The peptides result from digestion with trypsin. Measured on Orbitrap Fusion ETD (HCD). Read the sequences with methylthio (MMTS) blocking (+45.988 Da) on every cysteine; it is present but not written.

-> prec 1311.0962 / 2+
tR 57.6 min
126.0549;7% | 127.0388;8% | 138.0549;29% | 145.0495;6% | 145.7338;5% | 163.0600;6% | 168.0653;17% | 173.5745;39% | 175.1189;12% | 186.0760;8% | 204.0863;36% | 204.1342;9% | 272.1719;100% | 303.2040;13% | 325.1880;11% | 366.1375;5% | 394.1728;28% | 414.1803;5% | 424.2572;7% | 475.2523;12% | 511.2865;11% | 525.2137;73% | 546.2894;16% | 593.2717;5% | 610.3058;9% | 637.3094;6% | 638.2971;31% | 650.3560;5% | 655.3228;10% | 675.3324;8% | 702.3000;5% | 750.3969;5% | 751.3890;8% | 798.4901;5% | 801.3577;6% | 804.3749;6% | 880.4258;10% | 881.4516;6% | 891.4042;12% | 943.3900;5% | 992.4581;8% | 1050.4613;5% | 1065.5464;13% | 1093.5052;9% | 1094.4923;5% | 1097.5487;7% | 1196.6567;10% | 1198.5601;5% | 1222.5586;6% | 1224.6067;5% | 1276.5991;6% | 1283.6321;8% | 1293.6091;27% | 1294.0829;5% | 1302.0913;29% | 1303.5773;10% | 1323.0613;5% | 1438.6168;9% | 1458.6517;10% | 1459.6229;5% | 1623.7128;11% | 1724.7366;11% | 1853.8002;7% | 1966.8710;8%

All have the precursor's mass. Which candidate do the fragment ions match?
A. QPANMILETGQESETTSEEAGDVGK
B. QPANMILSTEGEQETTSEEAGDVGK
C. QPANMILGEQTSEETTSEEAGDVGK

QPANMILETGQESETTSEEAGDVGK, labeled A.

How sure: 99%
Labelled peaks:
  525.21 b5-NH3
  638.30 b6-NH3
  1302.09 precursor-H2O^2
  394.17 b4-NH3
  546.29 y6
  303.20 y3
  475.25 y5
  891.40 y9
  1724.74 y17
  1623.71 y16
  655.32 b6
  880.43 b8-NH3
  1093.51 y11
  1438.62 y14
  204.13 y2
  992.46 y10
  675.33 y7
  1966.87 y19
  751.39 b7-NH3
  1853.80 y18
  637.31 b6-H2O
  804.37 y8
  1222.56 y12
  1198.56 y23^2
  414.18 int PANM
  750.40 b7-H2O